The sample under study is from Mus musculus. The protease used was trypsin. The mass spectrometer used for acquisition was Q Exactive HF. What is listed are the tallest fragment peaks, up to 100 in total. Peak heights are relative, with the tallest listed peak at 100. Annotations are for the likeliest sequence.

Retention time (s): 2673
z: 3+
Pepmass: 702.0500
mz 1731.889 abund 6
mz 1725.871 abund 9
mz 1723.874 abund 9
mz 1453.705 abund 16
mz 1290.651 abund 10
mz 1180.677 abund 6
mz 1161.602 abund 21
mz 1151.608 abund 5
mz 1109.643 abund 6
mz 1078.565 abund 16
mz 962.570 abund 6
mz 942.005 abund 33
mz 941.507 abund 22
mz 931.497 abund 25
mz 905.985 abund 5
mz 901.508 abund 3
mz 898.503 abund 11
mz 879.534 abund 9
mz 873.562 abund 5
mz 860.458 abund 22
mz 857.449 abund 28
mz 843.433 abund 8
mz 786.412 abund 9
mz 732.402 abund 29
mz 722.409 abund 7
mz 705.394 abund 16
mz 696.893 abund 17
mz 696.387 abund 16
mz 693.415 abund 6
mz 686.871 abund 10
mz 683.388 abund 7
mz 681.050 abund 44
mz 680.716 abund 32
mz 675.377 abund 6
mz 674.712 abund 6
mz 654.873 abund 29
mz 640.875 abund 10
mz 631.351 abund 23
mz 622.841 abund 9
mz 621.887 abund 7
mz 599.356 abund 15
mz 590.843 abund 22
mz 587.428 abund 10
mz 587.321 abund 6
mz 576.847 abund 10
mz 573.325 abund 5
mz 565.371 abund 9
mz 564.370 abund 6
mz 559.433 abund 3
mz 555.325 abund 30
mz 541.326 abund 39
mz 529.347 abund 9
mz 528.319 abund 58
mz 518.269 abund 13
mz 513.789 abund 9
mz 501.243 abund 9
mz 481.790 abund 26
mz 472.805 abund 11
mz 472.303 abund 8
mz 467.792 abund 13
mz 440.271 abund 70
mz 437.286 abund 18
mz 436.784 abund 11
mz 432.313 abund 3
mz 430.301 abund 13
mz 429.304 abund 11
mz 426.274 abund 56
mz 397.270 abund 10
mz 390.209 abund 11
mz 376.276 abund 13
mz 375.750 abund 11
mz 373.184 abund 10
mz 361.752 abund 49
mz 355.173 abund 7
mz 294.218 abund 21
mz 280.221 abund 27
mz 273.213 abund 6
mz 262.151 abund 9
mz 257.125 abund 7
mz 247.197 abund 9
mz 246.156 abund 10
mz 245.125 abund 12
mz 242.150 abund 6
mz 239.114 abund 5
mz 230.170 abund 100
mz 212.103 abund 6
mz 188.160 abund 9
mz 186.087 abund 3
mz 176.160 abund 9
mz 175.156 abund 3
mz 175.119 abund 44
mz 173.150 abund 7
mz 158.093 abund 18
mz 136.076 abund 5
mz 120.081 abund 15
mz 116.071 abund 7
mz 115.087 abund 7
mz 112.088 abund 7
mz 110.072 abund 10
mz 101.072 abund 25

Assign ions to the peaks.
{"y1 +R": 175.12, "y2 +S": 262.15, "y3 +Q": 390.21, "y4 +Q": 518.27, "y5 +L": 631.35, "y6 +T": 732.40, "y7 +Q": 860.46, "y8 +A": 931.50, "y9 +F": 1078.57, "b1 +(tmt)-K(tmt)": 587.43, "b1^2+": 294.22, "b2^2+ +Y": 375.75, "b3 +E": 879.53, "b3^2+": 440.27, "b4^2+ +M(ox)": 513.79, "b5^2+ +F": 587.32, "b6^2+ +A": 622.84, "b7^2+ +Q": 686.87, "y1-NH3": 158.09, "y2-NH3": 245.13, "y3-NH3": 373.18, "y4-NH3": 501.24, "y7-NH3": 843.43, "y10-CH4SO": 1161.60, "y11-CH4SO": 1290.65, "y12-CH4SO": 1453.71, "b4-CH4SO": 962.57, "b5-CH4SO": 1109.64, "b6-CH4SO": 1180.68, "a1": 559.43, "prec-CH4SO^3+": 680.72, "imm. Q": 101.07, "imm. R-NH3": 112.09, "imm. F": 120.08, "imm. Y": 136.08, "intact tag": 230.17, "prec-CH4SO^3+ iso1": 681.05}

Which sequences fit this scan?
#1 (tmt)-K(tmt)YEM(ox)FAQTLQQSR: very high, 99%